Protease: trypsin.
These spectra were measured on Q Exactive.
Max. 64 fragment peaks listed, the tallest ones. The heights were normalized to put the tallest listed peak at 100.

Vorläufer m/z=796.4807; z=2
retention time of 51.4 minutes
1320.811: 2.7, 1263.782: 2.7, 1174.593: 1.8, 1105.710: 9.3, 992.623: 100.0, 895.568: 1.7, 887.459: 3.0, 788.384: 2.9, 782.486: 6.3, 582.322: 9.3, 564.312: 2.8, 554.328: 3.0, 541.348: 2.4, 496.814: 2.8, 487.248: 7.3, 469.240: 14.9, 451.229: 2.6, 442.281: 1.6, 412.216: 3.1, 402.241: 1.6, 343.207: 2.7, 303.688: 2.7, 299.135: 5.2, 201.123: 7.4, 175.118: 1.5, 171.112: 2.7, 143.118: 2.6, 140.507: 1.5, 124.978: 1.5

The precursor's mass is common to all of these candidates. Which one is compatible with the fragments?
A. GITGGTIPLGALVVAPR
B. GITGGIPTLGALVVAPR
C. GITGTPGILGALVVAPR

A: GITGGTIPLGALVVAPR. How many b and y ions does each candidate match? 13 for A, 9 for B and 9 for C.

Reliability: 99%
Interpreted peaks:
992.623,y10
469.240,b6-18
582.322,b7-18
1105.710,y11
487.248,b6
782.486,y8
496.814,y10(2+)
171.112,b2
1320.811,b15
343.207,y3
1263.782,y13
143.118,a2
541.348,y5
895.568,y9
442.281,y4
175.118,y1